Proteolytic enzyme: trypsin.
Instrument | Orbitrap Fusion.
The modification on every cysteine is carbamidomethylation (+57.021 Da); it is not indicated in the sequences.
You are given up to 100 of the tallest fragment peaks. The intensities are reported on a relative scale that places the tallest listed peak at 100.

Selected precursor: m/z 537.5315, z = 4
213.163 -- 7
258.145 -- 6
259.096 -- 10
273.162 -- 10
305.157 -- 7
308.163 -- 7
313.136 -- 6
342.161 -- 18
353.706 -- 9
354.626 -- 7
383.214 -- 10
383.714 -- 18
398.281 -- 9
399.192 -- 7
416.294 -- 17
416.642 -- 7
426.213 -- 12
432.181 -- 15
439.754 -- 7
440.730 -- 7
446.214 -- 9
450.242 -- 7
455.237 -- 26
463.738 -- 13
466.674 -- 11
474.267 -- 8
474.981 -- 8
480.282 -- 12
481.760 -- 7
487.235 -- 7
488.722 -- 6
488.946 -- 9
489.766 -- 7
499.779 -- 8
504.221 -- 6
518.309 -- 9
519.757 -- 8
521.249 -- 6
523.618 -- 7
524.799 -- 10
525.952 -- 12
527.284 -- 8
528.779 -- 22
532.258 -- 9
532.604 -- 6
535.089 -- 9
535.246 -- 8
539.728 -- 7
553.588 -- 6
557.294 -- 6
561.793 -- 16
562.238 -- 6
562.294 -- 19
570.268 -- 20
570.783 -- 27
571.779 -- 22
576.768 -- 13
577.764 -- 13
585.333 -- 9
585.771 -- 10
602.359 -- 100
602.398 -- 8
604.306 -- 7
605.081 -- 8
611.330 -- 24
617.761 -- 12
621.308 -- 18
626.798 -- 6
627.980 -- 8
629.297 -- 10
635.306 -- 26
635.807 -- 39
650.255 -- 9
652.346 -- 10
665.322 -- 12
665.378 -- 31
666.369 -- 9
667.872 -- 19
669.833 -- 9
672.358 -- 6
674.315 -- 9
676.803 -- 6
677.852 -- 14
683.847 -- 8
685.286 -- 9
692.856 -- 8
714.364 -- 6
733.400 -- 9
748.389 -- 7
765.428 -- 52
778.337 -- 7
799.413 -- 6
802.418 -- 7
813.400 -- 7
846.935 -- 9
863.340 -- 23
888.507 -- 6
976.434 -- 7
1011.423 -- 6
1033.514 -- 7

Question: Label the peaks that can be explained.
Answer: y3 = 416.294, y5 = 602.359, y6 = 765.428, y6(2+) = 383.214, y7(2+) = 439.754, y9(2+) = 561.793, y10(2+) = 611.330, y11(2+) = 667.872, y14(2+) = 846.935, b3 = 342.161, b4 = 455.237, b5 = 570.268, b6 = 685.286, b7 = 813.400, b8(2+) = 463.738, b10(2+) = 570.783, b11(2+) = 635.306, y5-17 = 585.333, y6-17 = 748.389, b11-17(2+) = 626.798, y9(2+) 13C = 562.294, b11(2+) 13C = 635.807

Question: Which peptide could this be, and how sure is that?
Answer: GHFLDDKLVDELYGEIRK
ID confidence: 0.99

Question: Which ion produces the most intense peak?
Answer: Peak m/z 602.359 -> y5: the last 5 residues (GEIRK), charge 1+.